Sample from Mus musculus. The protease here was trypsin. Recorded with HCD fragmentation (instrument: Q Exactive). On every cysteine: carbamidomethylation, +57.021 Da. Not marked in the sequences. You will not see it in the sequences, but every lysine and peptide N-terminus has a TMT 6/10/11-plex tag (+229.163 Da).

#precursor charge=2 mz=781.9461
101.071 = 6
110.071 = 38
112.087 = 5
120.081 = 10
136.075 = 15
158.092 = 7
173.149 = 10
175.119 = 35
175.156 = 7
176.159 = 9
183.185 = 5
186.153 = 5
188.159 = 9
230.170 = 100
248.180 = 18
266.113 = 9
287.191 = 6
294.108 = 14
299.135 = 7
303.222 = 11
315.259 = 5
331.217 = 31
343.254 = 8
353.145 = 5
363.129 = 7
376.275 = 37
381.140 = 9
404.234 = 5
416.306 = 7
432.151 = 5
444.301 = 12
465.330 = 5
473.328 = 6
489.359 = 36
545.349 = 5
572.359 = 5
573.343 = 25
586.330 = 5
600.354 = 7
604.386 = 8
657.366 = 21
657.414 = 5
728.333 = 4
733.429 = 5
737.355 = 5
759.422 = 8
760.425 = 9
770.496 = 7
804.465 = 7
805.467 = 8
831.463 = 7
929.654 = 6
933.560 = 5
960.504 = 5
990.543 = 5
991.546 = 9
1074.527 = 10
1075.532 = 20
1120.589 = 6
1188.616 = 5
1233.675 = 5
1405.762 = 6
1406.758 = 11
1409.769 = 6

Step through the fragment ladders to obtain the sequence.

Precursor m/z = 781.9461, charge = 2+, neutral mass = 1561.878 Da.

y series, C-terminal residue first, counted from water plus a proton (19.018):
y1 376.275: +357.257 = K(+229.16)
y2 489.359: +113.084 = L/I
y3 604.386: +115.027 = D
y4 733.429: +129.043 = E
y5 804.465: +71.036 = A
y6 990.543: +186.078 = W
End of the y ladder to MH+: 572.34 = a stretch that the mass alone does not identify

b ladder (N-terminus first), start = proton (1.007):
b1 331.217: +330.210 = T with the terminal +229.16
b2 444.301: +113.084 = L/I
b3 573.343: +129.042 = E
b4 759.422: +186.079 = W
b? 1074.527: +315.105 = a gap (could be E + W, in either order)
Gap from the last b ion to MH+ - H2O: 470.35 = a gap (could be K(+229.16) + L/I, in either order)

The peptide TIEWAEDIK is the match, with a theoretical mass of 1561.876 Da. Note that the steps do not separate L from I.

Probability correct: 99%
Interpreted peaks: y1 at 376.275 | y2 at 489.359 | y3 at 604.386 | y4 at 733.429 | y5 at 804.465 | y6 at 990.543 | b1 at 331.217 | b2 at 444.301 | b3 at 573.343 | b4 at 759.422 | b7 at 1074.527 | a1 at 303.222 | a2 at 416.306 | a3 at 545.349 | intact tag at 230.170